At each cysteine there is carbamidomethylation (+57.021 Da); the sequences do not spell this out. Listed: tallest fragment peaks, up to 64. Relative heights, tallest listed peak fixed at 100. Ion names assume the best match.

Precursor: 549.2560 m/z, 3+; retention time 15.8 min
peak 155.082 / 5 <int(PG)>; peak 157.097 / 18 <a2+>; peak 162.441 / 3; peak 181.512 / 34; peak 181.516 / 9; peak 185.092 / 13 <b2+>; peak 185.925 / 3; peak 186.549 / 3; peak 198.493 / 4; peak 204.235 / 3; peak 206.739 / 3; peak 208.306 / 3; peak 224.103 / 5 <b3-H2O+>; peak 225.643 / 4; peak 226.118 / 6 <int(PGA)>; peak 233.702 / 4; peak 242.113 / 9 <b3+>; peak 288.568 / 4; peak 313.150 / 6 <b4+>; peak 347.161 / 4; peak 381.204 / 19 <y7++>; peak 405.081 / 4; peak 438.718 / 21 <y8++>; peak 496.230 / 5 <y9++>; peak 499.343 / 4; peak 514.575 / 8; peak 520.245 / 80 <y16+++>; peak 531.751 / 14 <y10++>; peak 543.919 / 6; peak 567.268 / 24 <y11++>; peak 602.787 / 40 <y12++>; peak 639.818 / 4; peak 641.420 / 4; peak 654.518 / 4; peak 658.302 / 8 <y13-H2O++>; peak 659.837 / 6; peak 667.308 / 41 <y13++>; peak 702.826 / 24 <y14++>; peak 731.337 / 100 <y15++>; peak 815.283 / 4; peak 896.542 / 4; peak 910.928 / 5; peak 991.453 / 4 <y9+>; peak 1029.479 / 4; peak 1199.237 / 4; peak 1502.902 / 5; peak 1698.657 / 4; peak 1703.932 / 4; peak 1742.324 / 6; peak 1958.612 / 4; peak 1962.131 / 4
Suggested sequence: SPGAEAAADDSASGQRR (99%)
Chemical formula: C63H104N24O28 | Precursor mass error: +0.6 ppm | Intensity explained: 72% | Bonds covered: 10 of 16 | From protein: peptidylprolyl isomerase (CHLRE_01g037400v5, A0A2K3E769) | Position in protein: 373-389

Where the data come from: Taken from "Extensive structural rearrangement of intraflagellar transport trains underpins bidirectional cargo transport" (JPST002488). Sample origin: Chlamydomonas reinhardtii. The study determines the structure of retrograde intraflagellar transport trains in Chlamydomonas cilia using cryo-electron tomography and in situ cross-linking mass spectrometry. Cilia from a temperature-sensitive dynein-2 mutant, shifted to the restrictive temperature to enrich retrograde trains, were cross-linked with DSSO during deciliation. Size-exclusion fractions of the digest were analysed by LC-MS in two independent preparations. Experimental condition: strain: CC-4422 (dhc1b-3, mt+); genotype: dhc1b-3 temperature-sensitive dynein-2 heavy chain mutant; material: cilia; treatment: 34 °C for 10 hours, in situ DSSO cross-linking; medium: Tris-acetate-phosphate (TAP); extract: DSSO cross-linked peptides, size exclusion chromatography fraction; fraction: SEC B12. Cleavage enzyme: trypsin. MS used: Orbitrap Eclipse.